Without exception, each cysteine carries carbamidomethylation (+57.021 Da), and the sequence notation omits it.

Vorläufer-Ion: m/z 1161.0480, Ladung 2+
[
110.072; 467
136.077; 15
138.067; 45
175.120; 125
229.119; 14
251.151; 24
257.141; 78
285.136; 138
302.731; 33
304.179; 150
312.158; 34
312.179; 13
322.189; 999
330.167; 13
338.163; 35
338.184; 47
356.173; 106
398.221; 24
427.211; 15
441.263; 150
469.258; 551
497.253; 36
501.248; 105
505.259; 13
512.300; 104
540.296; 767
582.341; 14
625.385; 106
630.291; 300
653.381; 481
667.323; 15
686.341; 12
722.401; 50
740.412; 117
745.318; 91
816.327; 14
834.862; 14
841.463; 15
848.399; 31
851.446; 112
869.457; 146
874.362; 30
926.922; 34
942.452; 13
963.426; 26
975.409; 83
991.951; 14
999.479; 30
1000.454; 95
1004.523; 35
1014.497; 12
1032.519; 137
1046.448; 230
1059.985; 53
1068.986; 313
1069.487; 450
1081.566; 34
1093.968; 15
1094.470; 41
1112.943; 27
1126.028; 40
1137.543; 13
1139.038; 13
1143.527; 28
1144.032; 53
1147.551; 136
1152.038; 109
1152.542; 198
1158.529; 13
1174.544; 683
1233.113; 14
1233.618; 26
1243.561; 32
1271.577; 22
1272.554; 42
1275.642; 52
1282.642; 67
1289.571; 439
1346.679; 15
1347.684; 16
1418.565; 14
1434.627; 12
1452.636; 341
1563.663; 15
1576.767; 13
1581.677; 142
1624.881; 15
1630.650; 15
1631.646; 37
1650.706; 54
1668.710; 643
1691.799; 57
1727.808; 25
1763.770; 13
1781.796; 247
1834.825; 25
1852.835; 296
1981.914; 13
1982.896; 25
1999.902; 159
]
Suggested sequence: ALHFAISEYN[Deamidated]KATEDEYYR (confidence 0.99)
Matched intensity: 92% | Backbone bonds with an ion: 17 of 18 | Observed mass: 2320.081 Da | Order not shown by the fragments: A1-L2
Fragment annotation:
  322.189 b3+
  540.296 b5+
  1174.544 y9+
  1668.710 y13+
  469.258 b4+
  653.381 b6+
  110.072 imm. H
  1069.487 y17++ isotope
  1289.571 y10+
  1452.636 y11+
  1068.986 y17++
  630.291 y4+
  1852.835 y15+
  1781.796 y14+
  1046.448 y8+
  1152.542 prec-NH3++
  1999.902 y16+
  441.263 a4+
  304.179 b3-H2O+
  869.457 b8+
  1581.677 y12+
  285.136 int(HF)
  1032.519 b9+
  1147.551 b10+
  175.120 y1+
  740.412 b7+
  851.446 b8-H2O+
  1152.038 prec-H2O++
  356.173 int(HFA)
  625.385 a6+
  501.248 y3+
  512.300 a5+
  1000.454 y16++
  745.318 y5+
  975.409 y7+
  257.141 int(HF-CO)
  1691.799 b15+
  1650.706 y13-H2O+
  1059.985 y17-H2O++
  1275.642 b11+
  722.401 b7-H2O+
  338.184 y2+
  1272.554 y10-NH3+
  1004.523 a9+
  926.922 y15++
  312.158 int(ISE-H2O)
  874.362 y6+
  1834.825 y15-H2O+
  398.221 int(LHF)
  251.151 int(LH)
  1347.684 b12+ isotope
  136.077 imm. Y
  1563.663 y12-H2O+
  841.463 a8+
  1346.679 b12+
  834.862 y13++
  991.951 y16-NH3++
  1576.767 b14+
  330.167 int(ISE)
  1763.770 y14-H2O+
  1434.627 y11-H2O+

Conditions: Species of origin: Homo sapiens. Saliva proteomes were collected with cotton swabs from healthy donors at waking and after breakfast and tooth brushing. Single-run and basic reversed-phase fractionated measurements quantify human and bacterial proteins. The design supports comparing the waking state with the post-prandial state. Recorded for this sample: material: saliva; clinical group: healthy. Digestion of the proteins employed trypsin. The peptide ions were fragmented by HCD.